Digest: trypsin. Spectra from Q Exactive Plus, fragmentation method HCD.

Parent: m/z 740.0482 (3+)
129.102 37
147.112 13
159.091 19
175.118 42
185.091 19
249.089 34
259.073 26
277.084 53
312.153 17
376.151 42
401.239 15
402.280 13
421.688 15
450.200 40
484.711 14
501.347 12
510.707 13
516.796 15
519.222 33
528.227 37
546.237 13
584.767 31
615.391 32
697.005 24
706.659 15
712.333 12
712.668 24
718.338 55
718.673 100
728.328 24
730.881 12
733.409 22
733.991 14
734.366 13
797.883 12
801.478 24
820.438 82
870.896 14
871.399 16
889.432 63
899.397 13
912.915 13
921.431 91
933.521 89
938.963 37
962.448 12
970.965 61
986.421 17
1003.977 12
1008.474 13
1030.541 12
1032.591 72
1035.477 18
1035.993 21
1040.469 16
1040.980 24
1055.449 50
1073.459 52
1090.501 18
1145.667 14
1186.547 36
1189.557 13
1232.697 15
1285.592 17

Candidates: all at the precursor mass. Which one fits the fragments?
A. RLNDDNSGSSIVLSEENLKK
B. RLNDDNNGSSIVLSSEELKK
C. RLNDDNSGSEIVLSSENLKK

B: RLNDDNNGSSIVLSSEELKK.

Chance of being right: 0.99
Peak assignments: 933.52 = y8 | 820.44 = y7 | 1032.59 = y9 | 1073.46 = b10 | 1055.45 = b10-H2O | 450.20 = b8++ | 528.23 = b10-H2O++ | 129.10 = y1-H2O | 1186.55 = b11 | 584.77 = b11-H2O++ | 728.33 = b6 | 733.41 = y6 | 986.42 = b9 | 1285.59 = b12 | 871.40 = a8 | 516.80 = y9++ | 421.69 = b7++ | 1232.70 = y11 | 484.71 = b9-H2O++ | 1145.67 = y10 | 734.37 = precursor-NH3+++ | 899.40 = b8 | 147.11 = y1